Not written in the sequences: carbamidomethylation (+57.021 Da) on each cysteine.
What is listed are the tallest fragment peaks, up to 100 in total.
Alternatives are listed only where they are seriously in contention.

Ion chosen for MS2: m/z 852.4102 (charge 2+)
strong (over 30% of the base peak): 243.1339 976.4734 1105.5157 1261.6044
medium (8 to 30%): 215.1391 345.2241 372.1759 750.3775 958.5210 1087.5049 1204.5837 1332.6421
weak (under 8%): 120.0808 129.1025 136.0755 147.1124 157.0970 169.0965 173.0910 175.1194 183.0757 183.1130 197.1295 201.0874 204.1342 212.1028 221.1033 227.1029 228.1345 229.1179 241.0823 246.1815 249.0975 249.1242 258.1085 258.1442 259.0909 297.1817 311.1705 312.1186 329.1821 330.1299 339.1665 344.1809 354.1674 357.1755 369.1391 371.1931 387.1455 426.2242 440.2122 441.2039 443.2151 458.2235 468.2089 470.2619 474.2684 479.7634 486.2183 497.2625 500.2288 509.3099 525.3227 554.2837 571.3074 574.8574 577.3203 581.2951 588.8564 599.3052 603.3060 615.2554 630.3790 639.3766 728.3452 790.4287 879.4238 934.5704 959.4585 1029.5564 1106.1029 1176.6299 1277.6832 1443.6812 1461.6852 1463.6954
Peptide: LEEAGVEPEFEEGIR
Estimated probability: 99%
Mods: none | Cleavages seen: 12 of 14 | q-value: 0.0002 | Measured neutral mass: 1702.806 Da | Specificity: one end was not made by the enzyme | Order not shown by the fragments: L1-E2, G13-I14
Labelled peaks: 120.0808 [immonium F]; 129.1025 [int. GV-CO]; 157.0970 [int. GV]; 173.0910 [int. EA-CO]; 175.1194 [y1]; 183.0757 [int. EA-H2O]; 201.0874 [int. EA]; 215.1391 [a2]; 227.1029 [int. EP]; 228.1345 [int. AGV]; 229.1179 [int. VE]; 241.0823 [int. EE-H2O]; 243.1339 [b2]; 258.1085 [int. EAG]; 259.0909 [int. EE]; 312.1186 [int. EEA-H2O]; 330.1299 [int. EEA]; 344.1809 [a3]; 345.2241 [y3]; 354.1674 [b3-H2O]; 357.1755 [int. EAGV]; 372.1759 [b3]; 440.2122 [y7++]; 443.2151 [b4]; 474.2684 [y4]; 571.3074 [a6]; 581.2951 [b6-H2O]; 599.3052 [b6]; 603.3060 [y5]; 728.3452 [b7]; 750.3775 [y6]; 879.4238 [y7]; 976.4734 [y8]; 1087.5049 [y9-H2O]; 1105.5157 [y9]; 1204.5837 [y10]; 1261.6044 [y11]; 1332.6421 [y12]; 1443.6812 [y13-H2O]; 1461.6852 [y13]

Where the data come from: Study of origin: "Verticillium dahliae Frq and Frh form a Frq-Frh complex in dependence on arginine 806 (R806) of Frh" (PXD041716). Sample origin: Verticillium dahliae JR2. The sample: strain: JR2; material: mycelium; medium: simulated xylem medium; time: 2 days; extract: GFP pull-down eluate. The proteins underwent trypsin digestion. MS instrument: Q Exactive HF. Fragment peaks have been charge-reduced to 1+ wherever their charge could be determined.